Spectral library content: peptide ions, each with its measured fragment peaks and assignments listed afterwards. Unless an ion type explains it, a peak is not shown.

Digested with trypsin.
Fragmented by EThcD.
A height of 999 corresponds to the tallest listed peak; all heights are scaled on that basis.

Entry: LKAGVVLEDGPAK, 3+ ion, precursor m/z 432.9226
mass=129.102;height=282 "y(1)-H2O"|mass=284.694;height=467 "b(6)(2+)"|mass=341.235;height=594 "b(7)(2+)"|mass=365.191;height=515 "y(7)(2+)"|mass=387.271;height=534 "c(4)"|
mass=405.757;height=642 "b(8)(2+)"|mass=414.723;height=430 "y(8)(2+)"|mass=427.241;height=514 "precursor-NH3(3+)"|mass=463.269;height=270 "b(9)(2+)"|mass=487.249;height=447 "y(5)"|
mass=584.331;height=886 "c(12)(2+)"|mass=585.405;height=342 "c(6)"|mass=616.289;height=776 "y(6)"|mass=698.488;height=428 "c(7)"|mass=713.355;height=395 "z(7)"|
mass=729.374;height=302 "y(7)"|mass=827.529;height=999 "c(8)"|mass=911.493;height=334 "z(9)"|mass=942.554;height=648 "c(9)"
Estimated confidence: very high, 99%

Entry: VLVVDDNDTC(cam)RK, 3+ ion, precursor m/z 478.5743
mass=185.165;height=189 "a(2)"|mass=213.159;height=407 "b(2)"|mass=543.348;height=221 "c(5)"|mass=611.279;height=999 "y(10)(2+)"|mass=658.373;height=213 "c(6)"|
mass=772.418;height=158 "c(7)"|mass=777.340;height=139 "z(6)"|mass=892.370;height=145 "z(7)"|mass=1007.392;height=129 "z(8)"|mass=1148.526;height=162 "c(10)"|
mass=1304.614;height=137 "c(11)"
Estimated confidence: very high, 99%

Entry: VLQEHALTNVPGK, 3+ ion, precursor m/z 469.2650
mass=147.113;height=67 "y(1)"|mass=185.165;height=150 "a(2)"|mass=189.123;height=63 "z(2)+H"|mass=213.159;height=352 "b(2)"|mass=301.186;height=92 "y(3)"|
mass=341.218;height=193 "b(3)"|mass=358.245;height=158 "c(3)"|mass=384.236;height=121 "z(4)"|mass=396.224;height=88 "b(7)(2+)"|mass=400.255;height=153 "y(4)"|
mass=463.261;height=294 "precursor-H2O(3+)"|mass=487.287;height=723 "c(4)"|mass=498.279;height=216 "z(5)"|mass=514.297;height=143 "y(5)"|mass=533.287;height=98 "y(10)(2+)"|
mass=588.310;height=94 "y(11)-H2O(2+)"|mass=588.805;height=103 "y(11)-NH3(2+)"|mass=597.316;height=928 "y(11)(2+)"|mass=599.326;height=523 "z(6)"|mass=615.345;height=132 "y(6)"|
mass=624.346;height=868 "c(5)"|mass=638.853;height=848 "c(12)(2+)"|mass=645.849;height=134 "z(12)(2+)"|mass=646.352;height=152 "z(12)(2+) 13C"|mass=653.859;height=238 "y(12)(2+)"|
mass=712.411;height=306 "z(7)"|mass=783.447;height=685 "z(8)"|mass=799.467;height=108 "y(8)"|mass=808.466;height=639 "c(7)"|mass=909.513;height=396 "c(8)"|
mass=920.505;height=999 "z(9)"|mass=1023.555;height=267 "c(9)"|mass=1049.548;height=466 "z(10)"|mass=1218.669;height=113 "c(11)-H"|mass=1276.698;height=181 "c(12)"
Estimated confidence: very high, 99%